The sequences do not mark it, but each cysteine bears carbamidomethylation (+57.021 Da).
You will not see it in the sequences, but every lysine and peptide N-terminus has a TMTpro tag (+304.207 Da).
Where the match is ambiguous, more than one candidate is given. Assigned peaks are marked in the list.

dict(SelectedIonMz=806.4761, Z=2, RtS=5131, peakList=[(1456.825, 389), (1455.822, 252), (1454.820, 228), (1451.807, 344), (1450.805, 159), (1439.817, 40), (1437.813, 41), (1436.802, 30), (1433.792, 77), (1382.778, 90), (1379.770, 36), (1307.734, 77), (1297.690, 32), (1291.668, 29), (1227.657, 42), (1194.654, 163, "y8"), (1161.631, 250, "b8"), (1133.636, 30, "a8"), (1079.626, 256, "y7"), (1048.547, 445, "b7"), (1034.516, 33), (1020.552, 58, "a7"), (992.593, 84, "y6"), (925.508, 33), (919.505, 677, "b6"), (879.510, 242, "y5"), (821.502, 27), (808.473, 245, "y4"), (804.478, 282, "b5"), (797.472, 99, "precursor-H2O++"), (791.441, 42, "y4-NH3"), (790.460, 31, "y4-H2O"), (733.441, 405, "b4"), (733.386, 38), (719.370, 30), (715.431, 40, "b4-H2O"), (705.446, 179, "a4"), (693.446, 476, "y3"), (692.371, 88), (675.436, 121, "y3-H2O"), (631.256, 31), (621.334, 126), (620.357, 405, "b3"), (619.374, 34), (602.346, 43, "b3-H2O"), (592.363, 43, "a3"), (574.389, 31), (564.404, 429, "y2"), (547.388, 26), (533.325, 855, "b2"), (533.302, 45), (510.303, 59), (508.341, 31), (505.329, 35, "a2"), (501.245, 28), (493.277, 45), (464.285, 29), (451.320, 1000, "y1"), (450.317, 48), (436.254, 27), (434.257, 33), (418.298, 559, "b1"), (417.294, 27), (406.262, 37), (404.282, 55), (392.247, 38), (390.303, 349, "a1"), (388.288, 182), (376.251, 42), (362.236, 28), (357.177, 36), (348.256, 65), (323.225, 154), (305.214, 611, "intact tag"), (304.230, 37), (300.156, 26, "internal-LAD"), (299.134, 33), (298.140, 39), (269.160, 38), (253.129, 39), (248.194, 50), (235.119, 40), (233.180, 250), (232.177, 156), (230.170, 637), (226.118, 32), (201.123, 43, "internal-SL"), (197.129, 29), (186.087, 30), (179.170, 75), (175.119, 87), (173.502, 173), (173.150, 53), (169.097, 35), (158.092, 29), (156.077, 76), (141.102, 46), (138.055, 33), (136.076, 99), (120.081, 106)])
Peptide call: LDSLADELK, probability 99%
Formula: C59[13C]14H124N12[15N]4O23
Mass error: +0.0 ppm
Matched intensity: 60%
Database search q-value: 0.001

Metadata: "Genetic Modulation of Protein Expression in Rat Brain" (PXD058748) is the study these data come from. The sample was taken from Rattus norvegicus. Sample conditions: material: whole brain. The enzyme used for digestion was trypsin. Measured on Orbitrap Fusion (HCD).